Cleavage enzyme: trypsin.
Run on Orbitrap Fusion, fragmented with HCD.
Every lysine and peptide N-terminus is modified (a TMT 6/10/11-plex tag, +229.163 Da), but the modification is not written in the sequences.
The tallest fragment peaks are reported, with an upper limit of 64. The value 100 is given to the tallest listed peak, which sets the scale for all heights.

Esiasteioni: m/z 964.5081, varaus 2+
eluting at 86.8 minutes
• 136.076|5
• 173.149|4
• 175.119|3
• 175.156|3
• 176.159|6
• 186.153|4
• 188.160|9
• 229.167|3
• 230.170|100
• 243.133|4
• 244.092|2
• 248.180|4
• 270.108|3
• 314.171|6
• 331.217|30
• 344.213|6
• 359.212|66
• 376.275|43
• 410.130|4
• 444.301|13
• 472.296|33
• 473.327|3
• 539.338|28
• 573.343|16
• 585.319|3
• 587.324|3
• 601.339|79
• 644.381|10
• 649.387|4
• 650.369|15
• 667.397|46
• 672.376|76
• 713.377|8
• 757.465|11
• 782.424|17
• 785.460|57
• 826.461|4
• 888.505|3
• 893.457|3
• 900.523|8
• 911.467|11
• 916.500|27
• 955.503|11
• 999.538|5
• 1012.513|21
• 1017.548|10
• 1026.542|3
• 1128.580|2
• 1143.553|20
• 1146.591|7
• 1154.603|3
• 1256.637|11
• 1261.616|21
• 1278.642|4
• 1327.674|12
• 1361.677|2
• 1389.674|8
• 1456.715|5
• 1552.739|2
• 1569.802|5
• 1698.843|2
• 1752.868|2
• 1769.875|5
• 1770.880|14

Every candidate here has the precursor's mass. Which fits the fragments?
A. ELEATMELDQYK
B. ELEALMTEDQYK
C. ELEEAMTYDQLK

B, ELEALMTEDQYK. b and y ions matched in the spectrum: 16 for A, 22 for B and 8 for C.

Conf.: confident
Fragment annotation: imm. Y at 136.076 | intact tag at 230.170 | internal LE at 243.133 | internal DQ at 244.092 | internal LEA at 314.171 | a1 at 331.217 | b1 at 359.212 | y1 at 376.275 | a2 at 444.301 | b2 at 472.296 | y2 at 539.338 | a3 at 573.343 | b3 at 601.339 | a4 at 644.381 | y3-H2O at 649.387 | y3-NH3 at 650.369 | y3 at 667.397 | b4 at 672.376 | a5 at 757.465 | y4 at 782.424 | b5 at 785.460 | a6 at 888.505 | y5-H2O at 893.457 | y5 at 911.467 | b6 at 916.500 | p-H2O^2 at 955.503 | b7-H2O at 999.538 | y6 at 1012.513 | b7 at 1017.548 | b8-H2O at 1128.580 | y7 at 1143.553 | b8 at 1146.591 | y8 at 1256.637 | b9 at 1261.616 | y9 at 1327.674 | a10 at 1361.677 | b10 at 1389.674 | y10 at 1456.715 | b11 at 1552.739 | y11 at 1569.802